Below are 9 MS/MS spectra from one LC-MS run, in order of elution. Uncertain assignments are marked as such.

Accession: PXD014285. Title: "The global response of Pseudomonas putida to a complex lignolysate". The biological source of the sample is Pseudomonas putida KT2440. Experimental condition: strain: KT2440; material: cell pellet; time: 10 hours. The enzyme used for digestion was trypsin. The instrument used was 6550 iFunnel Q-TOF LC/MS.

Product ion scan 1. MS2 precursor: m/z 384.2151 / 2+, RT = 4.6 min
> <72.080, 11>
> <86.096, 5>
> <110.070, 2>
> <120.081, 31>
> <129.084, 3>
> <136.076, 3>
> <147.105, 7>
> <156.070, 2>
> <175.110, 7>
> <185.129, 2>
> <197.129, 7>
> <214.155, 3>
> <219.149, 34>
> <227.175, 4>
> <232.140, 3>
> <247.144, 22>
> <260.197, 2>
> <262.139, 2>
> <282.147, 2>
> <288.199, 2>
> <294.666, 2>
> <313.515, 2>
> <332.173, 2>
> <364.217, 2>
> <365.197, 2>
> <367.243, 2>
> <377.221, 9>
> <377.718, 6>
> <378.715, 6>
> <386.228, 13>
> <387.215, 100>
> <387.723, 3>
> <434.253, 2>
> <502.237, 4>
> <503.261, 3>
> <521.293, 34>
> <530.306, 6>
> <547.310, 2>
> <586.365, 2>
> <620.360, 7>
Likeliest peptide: FVSTSVK
Certainty: 0.95
Other possibilities: nothing close
Modified residues: none
Monoisotopic mass: 766.4225 Da
Mass error: -8.9 ppm
Explained intensity: 39%
Protein match: UPF0312 protein PP_4981 (PP_4981, Q88D47)
Fragment assignments:
> <72.080, 11> <immonium V>
> <86.096, 5> <none>
> <110.070, 2> <none>
> <120.081, 31> <immonium F>
> <129.084, 3> <none>
> <136.076, 3> <none>
> <147.105, 7> <none>
> <156.070, 2> <none>
> <175.110, 7> <none>
> <185.129, 2> <none>
> <197.129, 7> <none>
> <214.155, 3> <none>
> <219.149, 34> <a2>
> <227.175, 4> <none>
> <232.140, 3> <none>
> <247.144, 22> <b2>
> <260.197, 2> <none>
> <262.139, 2> <none>
> <282.147, 2> <none>
> <288.199, 2> <none>
> <294.666, 2> <none>
> <313.515, 2> <none>
> <332.173, 2> <none>
> <364.217, 2> <none>
> <365.197, 2> <none>
> <367.243, 2> <none>
> <377.221, 9> <none>
> <377.718, 6> <none>
> <378.715, 6> <none>
> <386.228, 13> <none>
> <387.215, 100> <none>
> <387.723, 3> <none>
> <434.253, 2> <y4>
> <502.237, 4> <none>
> <503.261, 3> <none>
> <521.293, 34> <y5>
> <530.306, 6> <none>
> <547.310, 2> <none>
> <586.365, 2> <none>
> <620.360, 7> <y6>

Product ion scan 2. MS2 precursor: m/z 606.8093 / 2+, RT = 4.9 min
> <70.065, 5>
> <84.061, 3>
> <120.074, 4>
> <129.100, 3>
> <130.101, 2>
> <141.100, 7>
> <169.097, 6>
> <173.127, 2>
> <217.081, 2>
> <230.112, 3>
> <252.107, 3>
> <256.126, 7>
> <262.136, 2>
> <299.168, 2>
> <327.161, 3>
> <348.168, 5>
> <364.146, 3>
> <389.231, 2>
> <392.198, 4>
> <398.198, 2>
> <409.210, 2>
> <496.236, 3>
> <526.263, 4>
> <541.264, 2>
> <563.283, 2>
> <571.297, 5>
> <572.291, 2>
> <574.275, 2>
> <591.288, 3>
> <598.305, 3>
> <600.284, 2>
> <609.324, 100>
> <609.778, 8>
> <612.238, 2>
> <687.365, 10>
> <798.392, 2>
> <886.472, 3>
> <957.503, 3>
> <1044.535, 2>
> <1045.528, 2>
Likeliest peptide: APSAAQPSINEK
Certainty: 0.99
Other possibilities: nothing close
Modified residues: none
Monoisotopic mass: 1211.6146 Da
Mass error: -8.7 ppm
Explained intensity: 30%
Protein match: Protein GrpE (grpE, Q88DU1)
Fragment assignments:
> <70.065, 5> <immonium P>
> <84.061, 3> <none>
> <120.074, 4> <none>
> <129.100, 3> <y1-H2O>
> <130.101, 2> <none>
> <141.100, 7> <a2>
> <169.097, 6> <b2>
> <173.127, 2> <none>
> <217.081, 2> <none>
> <230.112, 3> <int(SAA)>
> <252.107, 3> <none>
> <256.126, 7> <b3>
> <262.136, 2> <none>
> <299.168, 2> <none>
> <327.161, 3> <b4>
> <348.168, 5> <none>
> <364.146, 3> <none>
> <389.231, 2> <none>
> <392.198, 4> <none>
> <398.198, 2> <b5>
> <409.210, 2> <none>
> <496.236, 3> <none>
> <526.263, 4> <b6>
> <541.264, 2> <int(PSINE)>
> <563.283, 2> <none>
> <571.297, 5> <y11²⁺>
> <572.291, 2> <none>
> <574.275, 2> <none>
> <591.288, 3> <none>
> <598.305, 3> <p-NH3²⁺>
> <600.284, 2> <none>
> <609.324, 100> <none>
> <609.778, 8> <none>
> <612.238, 2> <none>
> <687.365, 10> <y6>
> <798.392, 2> <y7-NH3>
> <886.472, 3> <y8>
> <957.503, 3> <y9>
> <1044.535, 2> <y10>
> <1045.528, 2> <none>

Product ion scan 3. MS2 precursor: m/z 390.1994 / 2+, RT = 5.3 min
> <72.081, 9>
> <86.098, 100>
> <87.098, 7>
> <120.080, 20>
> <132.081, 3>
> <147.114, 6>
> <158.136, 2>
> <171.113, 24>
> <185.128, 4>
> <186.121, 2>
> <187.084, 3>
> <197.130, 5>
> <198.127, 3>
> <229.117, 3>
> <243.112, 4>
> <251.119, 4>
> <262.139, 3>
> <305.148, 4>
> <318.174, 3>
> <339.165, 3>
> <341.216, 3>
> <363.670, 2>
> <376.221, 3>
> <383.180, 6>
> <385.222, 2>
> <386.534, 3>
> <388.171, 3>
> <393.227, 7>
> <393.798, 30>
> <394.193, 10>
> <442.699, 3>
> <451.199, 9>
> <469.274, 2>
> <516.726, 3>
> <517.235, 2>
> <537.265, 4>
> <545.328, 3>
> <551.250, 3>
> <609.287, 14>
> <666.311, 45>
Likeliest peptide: IGFEADK
Certainty: 0.90
Other possibilities: nothing close
Modified residues: none
Monoisotopic mass: 778.3861 Da
Mass error: -2.4 ppm
Explained intensity: 59%
Protein match: Large ribosomal subunit protein uL1 (rplA, Q88QP4)
Fragment assignments:
> <72.081, 9> <none>
> <86.098, 100> <immonium L/I>
> <87.098, 7> <none>
> <120.080, 20> <immonium F>
> <132.081, 3> <none>
> <147.114, 6> <y1>
> <158.136, 2> <none>
> <171.113, 24> <b2>
> <185.128, 4> <none>
> <186.121, 2> <none>
> <187.084, 3> <none>
> <197.130, 5> <none>
> <198.127, 3> <none>
> <229.117, 3> <none>
> <243.112, 4> <none>
> <251.119, 4> <none>
> <262.139, 3> <y2>
> <305.148, 4> <y5²⁺>
> <318.174, 3> <none>
> <339.165, 3> <none>
> <341.216, 3> <none>
> <363.670, 2> <none>
> <376.221, 3> <none>
> <383.180, 6> <none>
> <385.222, 2> <none>
> <386.534, 3> <none>
> <388.171, 3> <none>
> <393.227, 7> <none>
> <393.798, 30> <none>
> <394.193, 10> <none>
> <442.699, 3> <none>
> <451.199, 9> <none>
> <469.274, 2> <none>
> <516.726, 3> <none>
> <517.235, 2> <none>
> <537.265, 4> <none>
> <545.328, 3> <none>
> <551.250, 3> <none>
> <609.287, 14> <y5>
> <666.311, 45> <y6>

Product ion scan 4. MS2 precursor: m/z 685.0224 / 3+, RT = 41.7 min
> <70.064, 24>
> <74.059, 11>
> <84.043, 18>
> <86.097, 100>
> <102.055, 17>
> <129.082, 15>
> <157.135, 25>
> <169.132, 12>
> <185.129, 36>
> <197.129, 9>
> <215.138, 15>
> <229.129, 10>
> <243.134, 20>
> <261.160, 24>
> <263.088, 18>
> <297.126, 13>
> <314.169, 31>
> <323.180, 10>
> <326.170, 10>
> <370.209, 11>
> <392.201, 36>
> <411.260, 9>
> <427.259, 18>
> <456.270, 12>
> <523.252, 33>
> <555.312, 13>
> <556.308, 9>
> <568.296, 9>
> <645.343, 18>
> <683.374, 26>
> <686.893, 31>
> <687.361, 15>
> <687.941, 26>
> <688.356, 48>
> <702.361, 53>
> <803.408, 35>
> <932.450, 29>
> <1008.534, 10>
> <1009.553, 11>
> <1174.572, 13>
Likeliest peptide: ALELGAQPVEIETGPMELR
Certainty: 0.99
Other possibilities: nothing close
Modified residues: none
Monoisotopic mass: 2052.0561 Da
Mass error: -5.2 ppm
Explained intensity: 64%
Protein match: 4-hydroxyphenylpyruvate dioxygenase (hpd, Q88HC7)
Fragment assignments:
> <70.064, 24> <immonium P>
> <74.059, 11> <immonium T>
> <84.043, 18> <immonium E-H2O>
> <86.097, 100> <immonium L/I>
> <102.055, 17> <immonium E>
> <129.082, 15> <none>
> <157.135, 25> <a2>
> <169.132, 12> <int(PV-CO)>
> <185.129, 36> <b2>
> <197.129, 9> <int(PV)>
> <215.138, 15> <int(LE-CO)>
> <229.129, 10> <none>
> <243.134, 20> <int(LE)>
> <261.160, 24> <none>
> <263.088, 18> <none>
> <297.126, 13> <none>
> <314.169, 31> <b3>
> <323.180, 10> <none>
> <326.170, 10> <int(PVE)>
> <370.209, 11> <int(LGAQ)>
> <392.201, 36> <none>
> <411.260, 9> <none>
> <427.259, 18> <b4>
> <456.270, 12> <none>
> <523.252, 33> <none>
> <555.312, 13> <b6>
> <556.308, 9> <none>
> <568.296, 9> <int(PVEIE)>
> <645.343, 18> <y5>
> <683.374, 26> <b7>
> <686.893, 31> <none>
> <687.361, 15> <none>
> <687.941, 26> <none>
> <688.356, 48> <none>
> <702.361, 53> <y6>
> <803.408, 35> <y7>
> <932.450, 29> <y8>
> <1008.534, 10> <b10>
> <1009.553, 11> <none>
> <1174.572, 13> <y10>

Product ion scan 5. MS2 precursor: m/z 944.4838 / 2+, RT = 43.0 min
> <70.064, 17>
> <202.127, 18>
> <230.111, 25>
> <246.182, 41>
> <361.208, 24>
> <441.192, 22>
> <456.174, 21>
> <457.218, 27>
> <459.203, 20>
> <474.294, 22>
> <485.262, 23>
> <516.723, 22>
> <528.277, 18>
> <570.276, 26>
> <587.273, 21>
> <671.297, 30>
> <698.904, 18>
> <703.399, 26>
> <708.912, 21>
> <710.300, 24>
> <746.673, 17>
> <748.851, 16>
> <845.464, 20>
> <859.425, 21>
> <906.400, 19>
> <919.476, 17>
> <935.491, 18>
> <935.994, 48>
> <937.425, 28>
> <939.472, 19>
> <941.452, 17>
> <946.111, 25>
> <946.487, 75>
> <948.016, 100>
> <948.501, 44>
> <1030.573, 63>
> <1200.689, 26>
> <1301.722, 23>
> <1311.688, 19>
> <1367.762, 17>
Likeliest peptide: QTDELTGLTNIEVLDVK
Certainty: 0.90
Other possibilities: nothing close
Modified residues: none
Monoisotopic mass: 1886.9837 Da
Mass error: -16.2 ppm
Explained intensity: 36%
Protein match: DNA-directed RNA polymerase subunit beta' (rpoC, Q88QP1)
Fragment assignments:
> <70.064, 17> <none>
> <202.127, 18> <none>
> <230.111, 25> <b2>
> <246.182, 41> <y2>
> <361.208, 24> <y3>
> <441.192, 22> <none>
> <456.174, 21> <b4-H2O>
> <457.218, 27> <none>
> <459.203, 20> <none>
> <474.294, 22> <y4>
> <485.262, 23> <none>
> <516.723, 22> <none>
> <528.277, 18> <none>
> <570.276, 26> <none>
> <587.273, 21> <b5>
> <671.297, 30> <b6-NH3>
> <698.904, 18> <y13-H2O²⁺>
> <703.399, 26> <none>
> <708.912, 21> <none>
> <710.300, 24> <none>
> <746.673, 17> <none>
> <748.851, 16> <none>
> <845.464, 20> <none>
> <859.425, 21> <none>
> <906.400, 19> <none>
> <919.476, 17> <none>
> <935.491, 18> <p-H2O²⁺>
> <935.994, 48> <p-NH3²⁺>
> <937.425, 28> <none>
> <939.472, 19> <none>
> <941.452, 17> <b9-H2O>
> <946.111, 25> <none>
> <946.487, 75> <none>
> <948.016, 100> <none>
> <948.501, 44> <none>
> <1030.573, 63> <y9>
> <1200.689, 26> <y11>
> <1301.722, 23> <y12>
> <1311.688, 19> <none>
> <1367.762, 17> <none>

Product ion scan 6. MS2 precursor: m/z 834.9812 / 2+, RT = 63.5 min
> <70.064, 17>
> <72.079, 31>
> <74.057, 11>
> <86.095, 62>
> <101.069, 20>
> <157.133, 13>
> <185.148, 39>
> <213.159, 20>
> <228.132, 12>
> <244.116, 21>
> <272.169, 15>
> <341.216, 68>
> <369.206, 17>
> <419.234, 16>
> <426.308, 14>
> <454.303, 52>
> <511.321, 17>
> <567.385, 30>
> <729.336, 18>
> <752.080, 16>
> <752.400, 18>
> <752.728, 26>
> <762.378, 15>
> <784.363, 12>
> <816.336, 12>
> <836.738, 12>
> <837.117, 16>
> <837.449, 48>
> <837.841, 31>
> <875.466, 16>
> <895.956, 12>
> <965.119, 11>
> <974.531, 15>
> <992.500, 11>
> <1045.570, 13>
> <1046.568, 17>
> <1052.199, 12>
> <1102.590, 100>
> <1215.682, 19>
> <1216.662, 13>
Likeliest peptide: IVQIIGAVIDVEFPR
Certainty: 0.99
Other possibilities: nothing close
Modified residues: none
Monoisotopic mass: 1667.9610 Da
Mass error: -7.9 ppm
Explained intensity: 57%
Protein match: ATP synthase subunit beta (atpD, Q88BX4)
Fragment assignments:
> <70.064, 17> <immonium P>
> <72.079, 31> <immonium V>
> <74.057, 11> <none>
> <86.095, 62> <immonium L/I>
> <101.069, 20> <immonium Q>
> <157.133, 13> <none>
> <185.148, 39> <none>
> <213.159, 20> <b2>
> <228.132, 12> <int(VQ)>
> <244.116, 21> <none>
> <272.169, 15> <y2>
> <341.216, 68> <b3>
> <369.206, 17> <none>
> <419.234, 16> <y3>
> <426.308, 14> <a4>
> <454.303, 52> <b4>
> <511.321, 17> <none>
> <567.385, 30> <b5>
> <729.336, 18> <none>
> <752.080, 16> <none>
> <752.400, 18> <none>
> <752.728, 26> <none>
> <762.378, 15> <y6>
> <784.363, 12> <none>
> <816.336, 12> <none>
> <836.738, 12> <none>
> <837.117, 16> <none>
> <837.449, 48> <none>
> <837.841, 31> <none>
> <875.466, 16> <y7>
> <895.956, 12> <none>
> <965.119, 11> <none>
> <974.531, 15> <y8>
> <992.500, 11> <none>
> <1045.570, 13> <y9>
> <1046.568, 17> <none>
> <1052.199, 12> <none>
> <1102.590, 100> <y10>
> <1215.682, 19> <y11>
> <1216.662, 13> <none>

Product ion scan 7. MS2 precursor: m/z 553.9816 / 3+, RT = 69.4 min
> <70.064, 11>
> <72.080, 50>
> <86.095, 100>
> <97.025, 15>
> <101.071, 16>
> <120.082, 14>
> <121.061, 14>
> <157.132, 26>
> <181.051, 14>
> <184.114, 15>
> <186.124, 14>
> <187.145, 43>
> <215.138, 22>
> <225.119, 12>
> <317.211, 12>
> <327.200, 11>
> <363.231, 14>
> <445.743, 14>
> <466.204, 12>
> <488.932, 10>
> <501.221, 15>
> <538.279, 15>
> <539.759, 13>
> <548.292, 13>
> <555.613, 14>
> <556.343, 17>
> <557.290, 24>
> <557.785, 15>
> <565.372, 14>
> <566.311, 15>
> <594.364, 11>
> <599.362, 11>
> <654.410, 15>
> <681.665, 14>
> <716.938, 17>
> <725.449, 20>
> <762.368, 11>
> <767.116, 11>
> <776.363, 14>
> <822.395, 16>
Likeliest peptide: TILALAAAIEQTMVSK
Certainty: 0.90
Other possibilities: nothing close
Modified residues: none
Monoisotopic mass: 1658.9277 Da
Mass error: -2.8 ppm
Explained intensity: 42%
Protein match: PhoH family protein (PP_1291, Q88NC1)
Fragment assignments:
> <70.064, 11> <none>
> <72.080, 50> <immonium V>
> <86.095, 100> <immonium L/I>
> <97.025, 15> <none>
> <101.071, 16> <immonium Q>
> <120.082, 14> <none>
> <121.061, 14> <none>
> <157.132, 26> <none>
> <181.051, 14> <none>
> <184.114, 15> <none>
> <186.124, 14> <none>
> <187.145, 43> <a2>
> <215.138, 22> <b2>
> <225.119, 12> <none>
> <317.211, 12> <none>
> <327.200, 11> <int(ALAA)>
> <363.231, 14> <none>
> <445.743, 14> <none>
> <466.204, 12> <none>
> <488.932, 10> <none>
> <501.221, 15> <none>
> <538.279, 15> <none>
> <539.759, 13> <none>
> <548.292, 13> <none>
> <555.613, 14> <none>
> <556.343, 17> <none>
> <557.290, 24> <none>
> <557.785, 15> <none>
> <565.372, 14> <b6-H2O>
> <566.311, 15> <none>
> <594.364, 11> <none>
> <599.362, 11> <none>
> <654.410, 15> <b7>
> <681.665, 14> <none>
> <716.938, 17> <none>
> <725.449, 20> <b8>
> <762.368, 11> <none>
> <767.116, 11> <none>
> <776.363, 14> <none>
> <822.395, 16> <y7>

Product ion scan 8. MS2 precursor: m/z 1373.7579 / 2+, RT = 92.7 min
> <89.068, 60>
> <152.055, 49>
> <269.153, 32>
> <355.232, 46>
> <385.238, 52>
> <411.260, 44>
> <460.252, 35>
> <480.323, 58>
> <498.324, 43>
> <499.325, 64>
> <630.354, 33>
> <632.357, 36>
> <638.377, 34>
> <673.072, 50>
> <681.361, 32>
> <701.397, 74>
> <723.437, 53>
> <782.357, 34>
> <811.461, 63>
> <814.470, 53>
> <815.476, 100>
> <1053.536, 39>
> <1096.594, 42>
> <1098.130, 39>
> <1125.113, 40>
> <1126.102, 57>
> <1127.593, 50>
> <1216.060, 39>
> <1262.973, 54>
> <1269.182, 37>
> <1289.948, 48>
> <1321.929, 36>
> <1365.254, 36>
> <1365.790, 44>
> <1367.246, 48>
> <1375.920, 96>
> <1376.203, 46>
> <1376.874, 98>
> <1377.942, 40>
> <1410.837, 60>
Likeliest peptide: IVATLGPASNSPEVIEQLILAGLDVAR
Certainty: 0.80
Other possibilities: IVATLGPASNSPEVLEQLILAGLDVAR, 0.10
Fragment assignments for the leading candidate:
> <89.068, 60> <none>
> <152.055, 49> <none>
> <269.153, 32> <none>
> <355.232, 46> <int(QLI)>
> <385.238, 52> <b4>
> <411.260, 44> <none>
> <460.252, 35> <y4>
> <480.323, 58> <b5-H2O>
> <498.324, 43> <b5>
> <499.325, 64> <none>
> <630.354, 33> <y6>
> <632.357, 36> <none>
> <638.377, 34> <none>
> <673.072, 50> <none>
> <681.361, 32> <none>
> <701.397, 74> <y7>
> <723.437, 53> <b8>
> <782.357, 34> <none>
> <811.461, 63> <y15-NH3²⁺>
> <814.470, 53> <y8>
> <815.476, 100> <none>
> <1053.536, 39> <none>
> <1096.594, 42> <y21²⁺>
> <1098.130, 39> <none>
> <1125.113, 40> <y22²⁺>
> <1126.102, 57> <none>
> <1127.593, 50> <none>
> <1216.060, 39> <none>
> <1262.973, 54> <none>
> <1269.182, 37> <none>
> <1289.948, 48> <none>
> <1321.929, 36> <none>
> <1365.254, 36> <p-NH3²⁺>
> <1365.790, 44> <none>
> <1367.246, 48> <none>
> <1375.920, 96> <none>
> <1376.203, 46> <none>
> <1376.874, 98> <none>
> <1377.942, 40> <none>
> <1410.837, 60> <y13>

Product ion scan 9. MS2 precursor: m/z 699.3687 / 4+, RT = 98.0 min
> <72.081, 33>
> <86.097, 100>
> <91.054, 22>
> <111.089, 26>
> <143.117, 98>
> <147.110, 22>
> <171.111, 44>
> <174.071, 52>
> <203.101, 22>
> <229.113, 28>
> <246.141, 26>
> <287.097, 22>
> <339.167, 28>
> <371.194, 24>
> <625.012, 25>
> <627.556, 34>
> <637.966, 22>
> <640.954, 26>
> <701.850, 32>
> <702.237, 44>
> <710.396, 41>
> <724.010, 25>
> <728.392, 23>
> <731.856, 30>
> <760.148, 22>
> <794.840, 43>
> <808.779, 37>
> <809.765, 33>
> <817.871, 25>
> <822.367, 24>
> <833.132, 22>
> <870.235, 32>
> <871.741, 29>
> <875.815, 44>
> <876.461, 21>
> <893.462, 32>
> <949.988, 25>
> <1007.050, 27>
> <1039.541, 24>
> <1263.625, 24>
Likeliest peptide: AVEAADLIINIGHDVIEKPPFFMVR
Certainty: 0.60
Other possibilities: nothing close
Fragment assignments:
> <72.081, 33> <immonium V>
> <86.097, 100> <immonium L/I>
> <91.054, 22> <none>
> <111.089, 26> <none>
> <143.117, 98> <a2>
> <147.110, 22> <none>
> <171.111, 44> <b2>
> <174.071, 52> <none>
> <203.101, 22> <none>
> <229.113, 28> <none>
> <246.141, 26> <none>
> <287.097, 22> <none>
> <339.167, 28> <none>
> <371.194, 24> <b4>
> <625.012, 25> <none>
> <627.556, 34> <none>
> <637.966, 22> <none>
> <640.954, 26> <none>
> <701.850, 32> <none>
> <702.237, 44> <none>
> <710.396, 41> <none>
> <724.010, 25> <none>
> <728.392, 23> <none>
> <731.856, 30> <none>
> <760.148, 22> <none>
> <794.840, 43> <none>
> <808.779, 37> <y21³⁺>
> <809.765, 33> <none>
> <817.871, 25> <none>
> <822.367, 24> <none>
> <833.132, 22> <none>
> <870.235, 32> <none>
> <871.741, 29> <none>
> <875.815, 44> <none>
> <876.461, 21> <y7-NH3>
> <893.462, 32> <y7>
> <949.988, 25> <y16²⁺>
> <1007.050, 27> <none>
> <1039.541, 24> <b20-H2O²⁺>
> <1263.625, 24> <none>